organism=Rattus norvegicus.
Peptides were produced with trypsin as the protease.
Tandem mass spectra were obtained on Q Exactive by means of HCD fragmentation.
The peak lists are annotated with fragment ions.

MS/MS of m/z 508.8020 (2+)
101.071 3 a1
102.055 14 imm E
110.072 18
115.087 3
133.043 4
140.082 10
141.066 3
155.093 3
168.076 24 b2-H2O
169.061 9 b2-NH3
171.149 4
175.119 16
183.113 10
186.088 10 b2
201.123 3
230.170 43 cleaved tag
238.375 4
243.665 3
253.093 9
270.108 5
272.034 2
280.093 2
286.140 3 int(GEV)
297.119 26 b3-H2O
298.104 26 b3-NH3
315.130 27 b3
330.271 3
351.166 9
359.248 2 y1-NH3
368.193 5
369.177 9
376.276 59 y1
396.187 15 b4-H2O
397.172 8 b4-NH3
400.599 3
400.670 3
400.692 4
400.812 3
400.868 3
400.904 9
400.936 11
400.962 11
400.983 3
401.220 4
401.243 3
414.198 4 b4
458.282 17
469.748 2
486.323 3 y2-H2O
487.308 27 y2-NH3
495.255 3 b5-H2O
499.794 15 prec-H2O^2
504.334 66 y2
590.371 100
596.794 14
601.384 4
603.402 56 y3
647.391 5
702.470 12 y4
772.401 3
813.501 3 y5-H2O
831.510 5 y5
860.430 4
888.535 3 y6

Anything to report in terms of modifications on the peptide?
Yes. What should be reported: a TMT 6/10/11-plex tag on K7.

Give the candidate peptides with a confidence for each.
1. QGEVVQK[+229.1629] (99%)

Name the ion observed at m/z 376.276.
That peak, m/z 376.276, is y1: the last residue (K), charge 1+.

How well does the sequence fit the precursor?
By calculation the m/z is 508.8005, which means an error of +2.9 ppm.